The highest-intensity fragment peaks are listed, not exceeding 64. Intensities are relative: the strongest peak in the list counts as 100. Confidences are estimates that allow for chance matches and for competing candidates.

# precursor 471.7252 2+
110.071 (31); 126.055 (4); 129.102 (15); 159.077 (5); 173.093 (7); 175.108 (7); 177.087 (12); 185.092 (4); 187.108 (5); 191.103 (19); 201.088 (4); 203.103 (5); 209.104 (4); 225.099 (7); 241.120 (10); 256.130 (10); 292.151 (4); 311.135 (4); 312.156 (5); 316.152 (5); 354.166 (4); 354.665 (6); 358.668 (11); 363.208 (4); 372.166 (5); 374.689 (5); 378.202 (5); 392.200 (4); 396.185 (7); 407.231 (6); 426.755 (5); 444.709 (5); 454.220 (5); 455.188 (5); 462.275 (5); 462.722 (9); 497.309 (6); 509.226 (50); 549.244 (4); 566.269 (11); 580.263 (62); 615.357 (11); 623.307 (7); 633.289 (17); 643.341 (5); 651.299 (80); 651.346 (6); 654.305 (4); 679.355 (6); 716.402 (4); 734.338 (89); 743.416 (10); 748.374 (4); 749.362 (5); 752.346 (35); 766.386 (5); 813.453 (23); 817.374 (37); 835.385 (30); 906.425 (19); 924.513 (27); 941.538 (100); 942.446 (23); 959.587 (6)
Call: HSFHAATTA
How sure: 99%
Could also be: none
Molecular formula: C41H59N13O13
Monoisotopic mass: 941.4355 Da
Bond coverage: 6 of 8
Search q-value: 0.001
Source protein: L-serine dehydratase/L-threonine deaminase (SDS, P20132)
Neutral mass: 941.436 Da
Assigned peaks: 110.071 imm H, 173.093 y2-H2O+, 175.108 TT-CO internal, 185.092 TT-H2O internal, 191.103 y2+, 203.103 TT internal, 209.104 HA internal, 225.099 b2+, 292.151 y3+, 372.166 b3+, 462.722 prec-H2O++, 509.226 b4+, 580.263 b5+, 623.307 a6+, 633.289 b6-H2O+, 651.299 b6+, 734.338 b7-H2O+, 752.346 b7+, 835.385 b8-H2O+, 942.446 prec+

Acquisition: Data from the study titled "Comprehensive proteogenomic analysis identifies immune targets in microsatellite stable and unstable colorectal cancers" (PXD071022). This sample is of Homo sapiens origin. Peptides analyzed as is, no protease digest. Mass spectrometer used: Orbitrap Ascend.